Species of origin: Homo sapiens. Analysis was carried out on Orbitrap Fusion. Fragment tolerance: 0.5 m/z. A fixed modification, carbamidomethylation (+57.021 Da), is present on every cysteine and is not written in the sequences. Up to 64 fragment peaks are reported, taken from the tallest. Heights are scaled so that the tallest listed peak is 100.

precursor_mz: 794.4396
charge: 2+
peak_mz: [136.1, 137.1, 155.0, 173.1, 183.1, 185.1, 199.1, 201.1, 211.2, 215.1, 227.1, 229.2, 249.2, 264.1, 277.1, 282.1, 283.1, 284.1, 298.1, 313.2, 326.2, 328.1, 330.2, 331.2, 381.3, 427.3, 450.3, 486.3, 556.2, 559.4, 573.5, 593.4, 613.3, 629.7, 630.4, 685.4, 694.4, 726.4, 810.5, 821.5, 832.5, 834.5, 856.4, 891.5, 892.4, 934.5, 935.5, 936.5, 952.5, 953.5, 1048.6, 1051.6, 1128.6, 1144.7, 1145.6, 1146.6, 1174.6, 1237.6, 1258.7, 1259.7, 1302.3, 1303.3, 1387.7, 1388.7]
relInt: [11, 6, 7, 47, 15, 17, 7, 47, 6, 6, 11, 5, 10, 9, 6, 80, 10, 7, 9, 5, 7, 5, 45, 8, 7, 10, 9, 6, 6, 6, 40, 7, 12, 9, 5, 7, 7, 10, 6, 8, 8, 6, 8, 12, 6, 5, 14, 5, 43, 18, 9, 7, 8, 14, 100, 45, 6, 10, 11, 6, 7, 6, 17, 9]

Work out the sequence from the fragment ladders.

Since the precursor at m/z 794.4396 has charge 2+, its neutral mass is 1586.865 Da.

y-ion series, C-terminus onward, starting at 19.018 (water plus a proton):
y 185.1: +166.1 = residues left unassigned
y 427.3: +242.2 = a gap (could be E + L/I, or K/Q + N, in either order)
y 556.2: +128.9 = E
y 685.4: +129.2 = E
y 821.5: +136.1 = residues left unassigned
y 935.5: +114.0 = N
y 1048.6: +113.1 = L/I
y 1145.6: +97.0 = P
y 1258.7: +113.1 = L/I
y 1387.7: +129.0 = E
Interval from the last y ion to the full peptide (MH+): 200.2 = a gap (could be A + E, or L/I + S, or T + V, in either order)

b series, reading in from the N-terminus, initial value a proton (1.007):
b2 201.1: +200.1 = a gap (could be A + E, or L/I + S, or T + V, in either order)
b3 330.2: +129.1 = E

So far the sequence reads {200.1}ELPLN{136.1}EE{242.2}{166.1}, with masses in place of the unread parts. L stands for leucine or isoleucine, which have the same mass.

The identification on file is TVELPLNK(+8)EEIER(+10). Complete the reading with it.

TV weighs 200.116, for the gap of 200.1.
K(+8) weighs 136.109, for the gap of 136.1.
IE weighs 242.127, for the gap of 242.2.
R(+10) weighs 166.109, for the gap of 166.1.
Total: 1586.863 Da calculated, 1586.865 Da from the precursor.

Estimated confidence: very high, 99%
Peak annotations:
* 185.1 = y1 +R(+10)
* 427.3 = y3 +IE
* 556.2 = y4 +E
* 685.4 = y5 +E
* 821.5 = y6 +K(+8)
* 935.5 = y7 +N
* 1048.6 = y8 +L
* 1145.6 = y9 +P
* 573.5 = y9(2+)
* 1258.7 = y10 +L
* 1387.7 = y11 +E
* 694.4 = y11(2+)
* 201.1 = b2 +TV
* 330.2 = b3 +E
* 1128.6 = y9-NH3
* 183.1 = b2-H2O
* 173.1 = a2
* 936.5 = y7+i
* 1146.6 = y9+i
* 1259.7 = y10+i
* 1388.7 = y11+i